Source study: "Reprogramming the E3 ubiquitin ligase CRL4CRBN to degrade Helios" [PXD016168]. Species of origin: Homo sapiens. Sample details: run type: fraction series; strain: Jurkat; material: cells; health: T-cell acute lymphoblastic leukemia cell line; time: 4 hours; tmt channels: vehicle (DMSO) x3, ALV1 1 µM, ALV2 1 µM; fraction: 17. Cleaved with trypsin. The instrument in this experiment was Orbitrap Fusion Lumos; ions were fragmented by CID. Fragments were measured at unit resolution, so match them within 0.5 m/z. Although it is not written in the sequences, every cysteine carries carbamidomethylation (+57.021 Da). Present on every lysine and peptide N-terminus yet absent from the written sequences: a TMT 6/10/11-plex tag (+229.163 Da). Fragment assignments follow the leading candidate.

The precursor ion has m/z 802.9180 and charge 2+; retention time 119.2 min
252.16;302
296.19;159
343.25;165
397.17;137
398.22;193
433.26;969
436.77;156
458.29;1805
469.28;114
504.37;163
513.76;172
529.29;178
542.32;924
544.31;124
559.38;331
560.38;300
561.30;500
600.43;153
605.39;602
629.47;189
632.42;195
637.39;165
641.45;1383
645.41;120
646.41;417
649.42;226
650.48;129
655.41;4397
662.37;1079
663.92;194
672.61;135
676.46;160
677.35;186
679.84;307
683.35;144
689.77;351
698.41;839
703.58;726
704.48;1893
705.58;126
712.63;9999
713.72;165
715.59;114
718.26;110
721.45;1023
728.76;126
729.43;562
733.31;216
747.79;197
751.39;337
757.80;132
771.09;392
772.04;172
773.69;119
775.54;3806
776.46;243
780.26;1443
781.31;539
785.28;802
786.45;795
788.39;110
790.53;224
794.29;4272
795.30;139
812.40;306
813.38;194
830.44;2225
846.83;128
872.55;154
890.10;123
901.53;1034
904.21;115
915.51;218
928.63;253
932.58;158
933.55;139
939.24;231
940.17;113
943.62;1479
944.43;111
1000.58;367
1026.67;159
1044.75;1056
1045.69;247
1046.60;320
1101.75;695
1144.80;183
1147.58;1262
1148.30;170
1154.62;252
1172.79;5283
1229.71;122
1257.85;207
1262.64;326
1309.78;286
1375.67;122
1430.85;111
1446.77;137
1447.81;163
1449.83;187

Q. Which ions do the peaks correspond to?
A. y3 (433.26) | b2 (458.29) | y5 (561.30) | b3 (605.39) | b11++ (655.41) | y6 (662.37) | b4 (704.48) | b4 M+1 (705.58) | b12++ (712.63) | y7 (733.31) | b5 (775.54) | b5 M+1 (776.46) | precursor-H2O++ (794.29) | y8-H2O (812.40) | y8 (830.44) | y9 (901.53) | b7 (943.62) | b7 M+1 (944.43) | y10 (1000.58) | b8 (1044.75) | b8 M+1 (1045.69) | b9 (1101.75) | y11 (1147.58) | b10-H2O (1154.62) | b10 (1172.79) | y12 (1262.64) | b11 (1309.78)

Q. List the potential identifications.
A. LDFVAPATGAHNY
Est. probability: 99%

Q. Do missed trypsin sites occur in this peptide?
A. No missed cleavages.

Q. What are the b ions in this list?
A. b2, b3, b4, b5, b7, b8, b9, b10, b11 and b12.

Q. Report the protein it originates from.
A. U5 small nuclear ribonucleoprotein 200 kDa helicase (SNRNP200, O75643), residues 2092 to 2104.

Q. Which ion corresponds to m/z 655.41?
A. The ion at m/z 655.41 is b11++, corresponding to the first 11 residues (LDFVAPATGAH), charge 2+.